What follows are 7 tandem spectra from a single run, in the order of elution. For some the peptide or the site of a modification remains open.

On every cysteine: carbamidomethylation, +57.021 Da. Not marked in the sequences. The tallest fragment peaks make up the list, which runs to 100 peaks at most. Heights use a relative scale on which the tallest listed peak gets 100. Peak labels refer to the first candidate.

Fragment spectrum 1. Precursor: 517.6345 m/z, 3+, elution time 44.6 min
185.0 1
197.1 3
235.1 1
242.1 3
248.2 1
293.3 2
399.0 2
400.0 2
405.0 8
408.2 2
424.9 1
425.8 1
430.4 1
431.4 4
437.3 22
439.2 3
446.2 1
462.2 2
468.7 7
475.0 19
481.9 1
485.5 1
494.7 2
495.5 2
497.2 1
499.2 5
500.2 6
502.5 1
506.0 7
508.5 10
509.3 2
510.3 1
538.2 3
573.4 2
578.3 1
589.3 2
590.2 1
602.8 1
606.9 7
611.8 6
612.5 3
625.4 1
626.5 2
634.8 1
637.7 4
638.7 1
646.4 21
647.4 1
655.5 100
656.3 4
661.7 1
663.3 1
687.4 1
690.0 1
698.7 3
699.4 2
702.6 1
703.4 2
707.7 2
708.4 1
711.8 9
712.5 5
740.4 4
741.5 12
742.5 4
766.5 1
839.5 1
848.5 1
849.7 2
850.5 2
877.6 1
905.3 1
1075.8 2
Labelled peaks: 646.4 [y5], 538.2 [y10++], 606.9 [y11++ +H], 405.0 [y11+++], 655.5 [y12++ +P], 437.3 [y12+++], 711.8 [y13++ +L], 475.0 [y13+++], 242.1 [b3 +GAL], 647.4 [y5 isotope]
Peptide: GALPHGVASDK[+8.0142]IIEK[+8.0142]
Confidence: 0.99
PTMs: a heavy SILAC label on K11 and a heavy SILAC label on K15
Formula: C56[13C]12H115N15[15N]4O21
Neutral mass: 1549.882 Da
Stretches of unproven order: G1-A2, G6-D10, K11-K15

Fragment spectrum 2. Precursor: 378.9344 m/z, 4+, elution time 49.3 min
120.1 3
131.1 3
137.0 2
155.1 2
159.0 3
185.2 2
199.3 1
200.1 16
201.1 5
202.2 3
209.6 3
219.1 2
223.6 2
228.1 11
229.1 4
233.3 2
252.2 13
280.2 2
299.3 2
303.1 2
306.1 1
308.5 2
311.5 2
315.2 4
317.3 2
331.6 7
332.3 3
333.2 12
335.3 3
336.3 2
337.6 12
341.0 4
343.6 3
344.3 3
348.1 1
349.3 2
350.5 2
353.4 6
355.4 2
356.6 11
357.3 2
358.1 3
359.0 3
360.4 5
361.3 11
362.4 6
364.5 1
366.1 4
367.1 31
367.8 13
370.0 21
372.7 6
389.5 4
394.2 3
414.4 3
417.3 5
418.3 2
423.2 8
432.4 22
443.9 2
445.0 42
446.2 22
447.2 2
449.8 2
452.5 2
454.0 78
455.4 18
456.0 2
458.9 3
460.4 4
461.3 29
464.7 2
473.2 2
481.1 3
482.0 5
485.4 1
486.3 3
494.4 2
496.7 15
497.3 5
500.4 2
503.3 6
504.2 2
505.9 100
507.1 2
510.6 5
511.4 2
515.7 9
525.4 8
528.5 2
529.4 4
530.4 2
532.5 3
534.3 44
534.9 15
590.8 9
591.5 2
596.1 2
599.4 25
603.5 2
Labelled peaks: 155.1 [y1 +K[+8.0142]], 367.8 [y6++], 505.9 [y8++ +FE], 534.3 [y9++ +G], 590.8 [y10++ +L], 219.1 [b2 +MS], 333.2 [b3 +N], 503.3 [b5 +LG], 454.0 [b12+++], 432.4 [y7++ or y11+++], 120.1 [F immonium], 504.2 [b5 isotope]
Peptide: MSNLGFEHTGFHK[+8.0142]
Confidence: 0.99
PTMs: a heavy SILAC label on K13
Formula: C61[13C]6H97N17[15N]2O19S
Neutral mass: 1511.708 Da
Stretches of unproven order: M1-S2, F6-E7, H8-H12

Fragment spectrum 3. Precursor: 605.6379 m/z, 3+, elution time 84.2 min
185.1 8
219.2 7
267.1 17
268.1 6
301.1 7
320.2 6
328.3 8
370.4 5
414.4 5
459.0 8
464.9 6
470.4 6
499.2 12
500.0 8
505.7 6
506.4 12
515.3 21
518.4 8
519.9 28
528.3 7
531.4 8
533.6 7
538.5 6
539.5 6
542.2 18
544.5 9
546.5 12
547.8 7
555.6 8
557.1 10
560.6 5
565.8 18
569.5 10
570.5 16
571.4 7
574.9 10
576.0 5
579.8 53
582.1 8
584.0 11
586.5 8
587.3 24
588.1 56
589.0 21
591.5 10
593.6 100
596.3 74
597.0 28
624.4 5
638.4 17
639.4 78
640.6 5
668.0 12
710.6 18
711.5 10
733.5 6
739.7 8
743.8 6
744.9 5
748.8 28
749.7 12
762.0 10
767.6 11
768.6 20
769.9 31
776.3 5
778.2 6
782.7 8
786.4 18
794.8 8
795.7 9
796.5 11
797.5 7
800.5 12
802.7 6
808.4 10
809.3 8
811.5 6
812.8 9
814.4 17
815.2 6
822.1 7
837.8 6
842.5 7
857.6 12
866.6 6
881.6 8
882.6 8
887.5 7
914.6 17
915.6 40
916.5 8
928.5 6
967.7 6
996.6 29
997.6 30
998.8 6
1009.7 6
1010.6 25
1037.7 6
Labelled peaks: 542.2 [y4], 639.4 [y5 +P], 786.4 [y6 +F], 887.5 [y7 +T], 565.8 [y10++ +DGA], 301.1 [b2 +YH], 800.5 [b7], 928.5 [b9 +GA], 464.9 [b9++], 515.3 [b10++ +T], 596.3 [b5-H2O], 506.4 [b10-H2O++], 579.8 [b11-H2O++]
Peptide: YHSLIADGATFPNCLK[+8.0142]
Confidence: 0.99
PTMs: a heavy SILAC label on K16
Formula: C75[13C]6H123N19[15N]2O24S
Neutral mass: 1813.892 Da
Stretches of unproven order: Y1-H2, S3-A6, G8-A9, N13-K16

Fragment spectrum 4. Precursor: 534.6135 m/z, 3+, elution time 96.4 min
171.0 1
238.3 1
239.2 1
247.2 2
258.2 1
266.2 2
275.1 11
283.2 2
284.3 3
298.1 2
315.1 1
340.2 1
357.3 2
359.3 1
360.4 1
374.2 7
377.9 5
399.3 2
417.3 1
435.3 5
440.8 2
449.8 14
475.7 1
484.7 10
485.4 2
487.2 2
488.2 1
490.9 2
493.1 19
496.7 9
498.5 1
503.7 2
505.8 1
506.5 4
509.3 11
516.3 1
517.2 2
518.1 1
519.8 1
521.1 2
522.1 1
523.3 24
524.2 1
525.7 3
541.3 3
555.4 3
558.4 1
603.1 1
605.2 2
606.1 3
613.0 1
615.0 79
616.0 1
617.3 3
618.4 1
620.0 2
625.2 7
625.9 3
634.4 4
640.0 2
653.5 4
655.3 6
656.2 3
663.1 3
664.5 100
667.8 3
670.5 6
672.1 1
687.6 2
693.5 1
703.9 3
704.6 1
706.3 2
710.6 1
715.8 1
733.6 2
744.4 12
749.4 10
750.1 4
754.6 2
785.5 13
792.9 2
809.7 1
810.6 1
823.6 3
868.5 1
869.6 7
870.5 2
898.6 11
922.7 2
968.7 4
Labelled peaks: 506.5 [y4], 653.5 [y5 +F], 754.6 [y6 +T], 377.9 [y6++], 869.6 [y7 +D], 435.3 [y7++], 968.7 [y8 +V], 484.7 [y8++], 541.3 [y9++ +L], 615.0 [y10++ +F], 664.5 [y11++ +V], 744.4 [y12++ +C], 496.7 [y12+++], 275.1 [b2 +NC], 374.2 [b3 +V], 634.4 [b5 +FL], 870.5 [y7 isotope]
Peptide: NCVFLVDTFHTLK[+8.0142]
Confidence: 0.99
PTMs: a heavy SILAC label on K13
Formula: C67[13C]6H112N16[15N]2O20S
Neutral mass: 1600.819 Da
Stretches of unproven order: H10-K13

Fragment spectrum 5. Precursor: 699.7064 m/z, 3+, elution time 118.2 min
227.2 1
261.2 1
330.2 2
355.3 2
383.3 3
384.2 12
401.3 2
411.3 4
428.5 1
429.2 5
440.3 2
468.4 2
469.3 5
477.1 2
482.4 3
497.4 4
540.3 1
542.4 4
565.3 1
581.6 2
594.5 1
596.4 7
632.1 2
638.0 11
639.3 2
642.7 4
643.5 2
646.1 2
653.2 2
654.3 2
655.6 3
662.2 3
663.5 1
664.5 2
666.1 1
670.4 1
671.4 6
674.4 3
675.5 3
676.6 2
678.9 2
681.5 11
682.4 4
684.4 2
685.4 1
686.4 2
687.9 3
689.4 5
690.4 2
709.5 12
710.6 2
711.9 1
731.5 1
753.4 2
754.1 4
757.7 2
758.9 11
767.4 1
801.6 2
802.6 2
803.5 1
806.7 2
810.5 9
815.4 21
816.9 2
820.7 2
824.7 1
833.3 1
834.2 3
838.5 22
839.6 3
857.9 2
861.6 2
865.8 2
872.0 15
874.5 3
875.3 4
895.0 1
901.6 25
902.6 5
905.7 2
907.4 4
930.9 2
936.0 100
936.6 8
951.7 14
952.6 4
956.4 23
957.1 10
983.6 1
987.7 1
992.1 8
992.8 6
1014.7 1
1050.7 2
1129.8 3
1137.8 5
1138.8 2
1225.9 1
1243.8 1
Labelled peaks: 758.9 [y12++], 815.4 [y13++ +L], 872.0 [y14++ +I], 907.4 [y15++ +A], 936.0 [y16++ +G], 992.8 [y17++ +L], 355.3 [b4], 468.4 [b5 +I]
Peptide: ILGAILFEQTMDR[+10.0083]EVESK[+8.0142]
Confidence: 0.99
PTMs: a heavy SILAC label on R13 and a heavy SILAC label on K18
Formula: C79[13C]12H151N17[15N]6O30S
Neutral mass: 2096.097 Da
Stretches of unproven order: F7-K18

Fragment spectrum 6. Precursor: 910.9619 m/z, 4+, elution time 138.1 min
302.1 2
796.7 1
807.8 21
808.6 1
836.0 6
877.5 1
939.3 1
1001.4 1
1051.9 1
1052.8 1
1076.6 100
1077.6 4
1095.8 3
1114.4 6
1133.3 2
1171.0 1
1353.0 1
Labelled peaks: 1133.3 [y21++], 302.1 [b2 +DW], 1076.6 [y30+++ or y20++]
Peptide: DWIPEGEGQSLYIR[+10.0083]PFVFATEGALGVGASHQYK[+8.0142]
Confidence: 0.60
Neutral mass: 3639.818 Da

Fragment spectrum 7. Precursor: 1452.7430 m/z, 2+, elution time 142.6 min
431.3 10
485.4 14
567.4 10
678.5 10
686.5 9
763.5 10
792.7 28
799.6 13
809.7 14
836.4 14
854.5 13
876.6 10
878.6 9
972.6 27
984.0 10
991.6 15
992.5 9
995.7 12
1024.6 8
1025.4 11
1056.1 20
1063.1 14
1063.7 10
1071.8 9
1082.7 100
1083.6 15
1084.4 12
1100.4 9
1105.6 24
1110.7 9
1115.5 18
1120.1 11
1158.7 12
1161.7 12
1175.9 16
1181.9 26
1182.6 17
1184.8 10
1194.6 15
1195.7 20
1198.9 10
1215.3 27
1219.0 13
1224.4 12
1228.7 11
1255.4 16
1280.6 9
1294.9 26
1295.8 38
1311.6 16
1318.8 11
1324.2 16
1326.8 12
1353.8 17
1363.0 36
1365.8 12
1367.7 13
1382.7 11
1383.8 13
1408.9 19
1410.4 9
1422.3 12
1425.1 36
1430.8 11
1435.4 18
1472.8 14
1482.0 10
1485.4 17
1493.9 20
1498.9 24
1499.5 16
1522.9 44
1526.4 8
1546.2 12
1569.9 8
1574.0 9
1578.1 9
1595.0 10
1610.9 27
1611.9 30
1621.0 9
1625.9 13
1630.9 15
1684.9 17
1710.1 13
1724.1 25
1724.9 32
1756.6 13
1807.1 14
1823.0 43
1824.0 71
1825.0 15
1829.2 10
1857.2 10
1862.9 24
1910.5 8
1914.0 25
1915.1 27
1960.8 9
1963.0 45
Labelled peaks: 567.4 [y5], 809.7 [y7 +LE], 995.7 [y8 +W], 1082.7 [y9 +S], 1181.9 [y10 +V], 1294.9 [y11 +L], 1522.9 [y13 +VE], 1914.0 [y16 +NNY], 1071.8 [y18++ +DI], 763.5 [b7], 878.6 [b8 +D], 991.6 [b9 +I], 1105.6 [b10 +N], 1382.7 [b12 +NY], 1482.0 [b13 +V], 1610.9 [b14 +E], 1724.1 [b15 +L], 1823.0 [b16 +V], 678.5 [y6-H2O], 1365.8 [b12-NH3], 992.5 [b9 isotope], 1083.6 [y9 isotope], 1611.9 [b14 isotope], 1724.9 [b15 isotope], 1915.1 [y16 isotope]
Peptide: HIVINADDINNYVELVSWLENPNSK[+8.0142]
Confidence: 0.99
PTMs: a heavy SILAC label on K25
Formula: C123[13C]6H198N32[15N]2O42
Neutral mass: 2903.471 Da
Stretches of unproven order: H1-D7, N11-Y12, L19-E20, N21-K25

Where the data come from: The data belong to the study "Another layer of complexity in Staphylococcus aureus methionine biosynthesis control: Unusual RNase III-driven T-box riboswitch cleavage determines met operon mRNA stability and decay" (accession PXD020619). Species of origin: Staphylococcus aureus subsp. aureus str. Newman. The peptides result from digestion with trypsin. Fragmentation technique: CID. Fragment masses are of low resolution, good to about 0.5 m/z.